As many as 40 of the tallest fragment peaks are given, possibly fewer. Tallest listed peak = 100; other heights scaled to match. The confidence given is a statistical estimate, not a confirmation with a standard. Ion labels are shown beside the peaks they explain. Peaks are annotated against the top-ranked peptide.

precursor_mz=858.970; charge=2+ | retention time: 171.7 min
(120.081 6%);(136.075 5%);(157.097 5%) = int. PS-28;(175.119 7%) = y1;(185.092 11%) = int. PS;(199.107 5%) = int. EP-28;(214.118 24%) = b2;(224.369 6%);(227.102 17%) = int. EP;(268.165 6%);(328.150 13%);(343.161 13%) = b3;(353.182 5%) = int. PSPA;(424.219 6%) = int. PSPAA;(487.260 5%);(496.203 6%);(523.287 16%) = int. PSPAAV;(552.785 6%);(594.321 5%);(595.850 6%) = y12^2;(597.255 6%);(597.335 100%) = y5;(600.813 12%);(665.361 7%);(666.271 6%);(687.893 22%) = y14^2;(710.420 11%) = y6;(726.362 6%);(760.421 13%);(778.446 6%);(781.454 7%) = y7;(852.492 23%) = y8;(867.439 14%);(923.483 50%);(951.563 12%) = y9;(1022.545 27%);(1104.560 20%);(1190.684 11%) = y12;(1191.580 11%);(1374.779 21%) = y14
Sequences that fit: {"[Carbamyl]-GLEPSPAAVAALPPEVR": 0.99}
Modified residues: carbamylation on the N-terminus; Elemental formula: C76H125N21O24; Monoisotopic mass: 1715.9206 Da; Intensity explained: 58%; Protein: Disco-interacting protein 2 homolog B (DIP2B, Q9P265); Position in protein: 5-21; Taxon: Homo sapiens; Residues whose order the peaks leave open: G1-L2, P4-S5, P6-A8, P13-V16

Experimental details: Source organism: Homo sapiens. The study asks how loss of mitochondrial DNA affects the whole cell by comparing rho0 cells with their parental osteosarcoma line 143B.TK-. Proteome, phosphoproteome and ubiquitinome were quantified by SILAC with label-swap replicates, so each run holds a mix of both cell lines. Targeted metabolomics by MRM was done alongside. Experimental condition: material: cells; strain: 143B.TK- and its rho0 derivative (mixed); method: SILAC labelling, Q Exactive; silac mix: rho0 cells versus parental 143B.TK- cells. Enzyme used for proteolysis: trypsin. These are HCD spectra.